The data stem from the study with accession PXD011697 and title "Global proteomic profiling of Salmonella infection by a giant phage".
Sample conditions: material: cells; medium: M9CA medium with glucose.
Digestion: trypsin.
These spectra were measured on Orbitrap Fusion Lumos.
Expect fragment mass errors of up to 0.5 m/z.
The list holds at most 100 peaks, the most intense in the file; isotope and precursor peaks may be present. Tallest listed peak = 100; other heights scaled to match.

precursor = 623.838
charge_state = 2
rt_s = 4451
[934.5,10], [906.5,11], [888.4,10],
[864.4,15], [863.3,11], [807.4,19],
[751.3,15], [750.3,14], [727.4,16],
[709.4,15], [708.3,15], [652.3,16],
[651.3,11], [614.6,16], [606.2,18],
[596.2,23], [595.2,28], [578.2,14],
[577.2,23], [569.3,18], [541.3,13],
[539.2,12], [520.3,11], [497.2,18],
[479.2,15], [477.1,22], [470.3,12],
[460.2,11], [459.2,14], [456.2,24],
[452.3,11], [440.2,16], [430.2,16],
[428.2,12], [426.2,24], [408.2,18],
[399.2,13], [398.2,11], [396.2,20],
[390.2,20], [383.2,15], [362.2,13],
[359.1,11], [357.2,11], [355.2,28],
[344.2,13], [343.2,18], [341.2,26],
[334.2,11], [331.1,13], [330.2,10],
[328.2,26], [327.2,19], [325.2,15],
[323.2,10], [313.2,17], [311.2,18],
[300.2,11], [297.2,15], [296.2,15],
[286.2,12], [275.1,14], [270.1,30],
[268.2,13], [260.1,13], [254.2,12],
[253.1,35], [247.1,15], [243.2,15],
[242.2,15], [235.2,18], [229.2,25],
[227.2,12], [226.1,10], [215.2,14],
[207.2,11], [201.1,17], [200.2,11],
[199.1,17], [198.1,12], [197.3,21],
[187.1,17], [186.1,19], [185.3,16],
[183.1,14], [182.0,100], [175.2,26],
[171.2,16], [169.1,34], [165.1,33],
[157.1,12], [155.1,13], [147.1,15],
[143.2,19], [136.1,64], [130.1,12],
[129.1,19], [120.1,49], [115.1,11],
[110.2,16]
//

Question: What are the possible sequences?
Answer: LDVAGITGPVAAY
ID confidence: secure, 99%

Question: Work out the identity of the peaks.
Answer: 182.0 is y1; 253.1 is y2; 520.3 is y5; 577.2 is y6; 229.2 is b2; 328.2 is b3; 399.2 is b4; 456.2 is b5; 569.3 is b6; 727.4 is b8; 709.4 is b8-H2O; 201.1 is a2; 300.2 is a3; 428.2 is a5; 136.1 is immonium Y